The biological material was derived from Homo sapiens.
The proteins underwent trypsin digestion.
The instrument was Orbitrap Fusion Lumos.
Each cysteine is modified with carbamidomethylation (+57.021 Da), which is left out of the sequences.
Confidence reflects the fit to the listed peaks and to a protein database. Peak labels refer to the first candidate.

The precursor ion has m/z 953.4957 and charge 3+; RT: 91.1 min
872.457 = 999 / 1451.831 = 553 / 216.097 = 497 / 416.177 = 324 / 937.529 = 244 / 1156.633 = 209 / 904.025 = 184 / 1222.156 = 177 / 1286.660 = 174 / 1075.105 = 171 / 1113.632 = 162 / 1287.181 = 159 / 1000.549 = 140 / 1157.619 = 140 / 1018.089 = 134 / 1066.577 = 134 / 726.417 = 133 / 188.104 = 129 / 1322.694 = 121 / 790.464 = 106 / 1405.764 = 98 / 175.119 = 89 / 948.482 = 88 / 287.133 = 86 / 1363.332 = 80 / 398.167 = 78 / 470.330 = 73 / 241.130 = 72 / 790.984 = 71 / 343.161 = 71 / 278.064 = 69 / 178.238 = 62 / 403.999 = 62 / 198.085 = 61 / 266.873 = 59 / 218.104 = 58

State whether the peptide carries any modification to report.
No modifications to list.

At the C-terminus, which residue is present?
It is arginine (R).

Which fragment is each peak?
175.12 [y1 +R], 872.46 [y8], 1000.55 [y9 +K], 1113.63 [y10 +L], 1451.83 [y13 +PLQ], 726.42 [y13^2], 790.46 [y14^2 +K], 904.03 [y16^2 +LN], 1075.11 [y19^2 +DNI], 1156.63 [y20^2 +Y], 1222.16 [y21^2 +M], 1286.66 [y22^2 +E], 216.10 [b2 +NT], 287.13 [b3 +A], 416.18 [b4 +E], 1066.58 [y19-17^2], 198.09 [b2-18], 398.17 [b4-18], 188.10 [a2], 343.16 [internal DNI]

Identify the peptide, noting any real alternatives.
- NTAEMYDNILNKPLQLKPNITNSAR | 0.99

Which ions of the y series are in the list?
y1, y8, y9, y10, y13, y14, y16, y19, y20, y21 and y22.

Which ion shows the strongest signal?
m/z 872.457, ion y8, the last 8 residues (PNITNSAR), charge 1+.

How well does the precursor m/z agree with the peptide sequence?
Compared with the calculated m/z (953.4992), the error amounts to -3.6 ppm.